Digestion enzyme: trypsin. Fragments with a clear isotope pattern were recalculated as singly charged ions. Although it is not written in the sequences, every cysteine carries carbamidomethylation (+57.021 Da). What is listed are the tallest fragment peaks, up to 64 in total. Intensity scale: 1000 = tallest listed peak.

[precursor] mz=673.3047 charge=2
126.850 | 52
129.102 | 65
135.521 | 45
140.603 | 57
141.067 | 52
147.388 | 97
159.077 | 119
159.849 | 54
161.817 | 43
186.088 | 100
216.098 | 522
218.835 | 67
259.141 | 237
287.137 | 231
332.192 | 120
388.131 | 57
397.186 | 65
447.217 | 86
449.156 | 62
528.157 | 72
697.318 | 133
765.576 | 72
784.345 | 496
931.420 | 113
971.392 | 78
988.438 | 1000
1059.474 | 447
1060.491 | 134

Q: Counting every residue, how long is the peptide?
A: 14 residues.

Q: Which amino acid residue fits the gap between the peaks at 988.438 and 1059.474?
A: Gap 71.036: alanine (A), residue mass 71.037.

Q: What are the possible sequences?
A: {"TGGAAGFSYSDANK": "secure"}

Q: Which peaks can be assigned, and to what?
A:
129.10 → y1-H2O
141.07 → b2-H2O
159.08 → b2
186.09 → internal AN
216.10 → b3
259.14 → a4
287.14 → b4
332.19 → y3
397.19 → b6-H2O
447.22 → y4
697.32 → y6
784.35 → y7
931.42 → y8
988.44 → y9
1059.47 → y10

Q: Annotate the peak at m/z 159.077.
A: You are looking at b2 at m/z 159.077, which corresponds to the first 2 residues (TG), charge 1+.

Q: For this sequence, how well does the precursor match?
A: Theoretical m/z = 673.3046, thus error = +0.2 ppm.

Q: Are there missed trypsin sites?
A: Missed cleavages: none.